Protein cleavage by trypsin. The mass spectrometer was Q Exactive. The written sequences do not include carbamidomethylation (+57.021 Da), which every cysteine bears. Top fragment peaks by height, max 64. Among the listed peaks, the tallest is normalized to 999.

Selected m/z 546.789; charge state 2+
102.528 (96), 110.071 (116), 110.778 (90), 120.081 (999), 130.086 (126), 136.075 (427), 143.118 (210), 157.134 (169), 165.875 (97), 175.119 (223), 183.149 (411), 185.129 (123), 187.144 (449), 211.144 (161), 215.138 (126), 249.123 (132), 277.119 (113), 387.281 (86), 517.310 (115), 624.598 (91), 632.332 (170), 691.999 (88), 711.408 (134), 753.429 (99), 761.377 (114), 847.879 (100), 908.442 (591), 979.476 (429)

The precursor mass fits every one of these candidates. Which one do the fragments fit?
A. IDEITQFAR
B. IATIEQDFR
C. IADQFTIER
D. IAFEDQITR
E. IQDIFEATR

D; IAFEDQITR. Matched ions (b and y): 2 for A, 4 for B, 4 for C, 7 for D and 2 for E.

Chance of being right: 0.99
Marked peaks: 120.081 = immonium F, 157.134 = a2, 175.119 = y1, 185.129 = b2, 187.144 = internal-IT-CO, 215.138 = internal-IT, 249.123 = internal-FE-CO, 277.119 = internal-FE, 517.310 = y4, 632.332 = y5, 761.377 = y6, 908.442 = y7, 979.476 = y8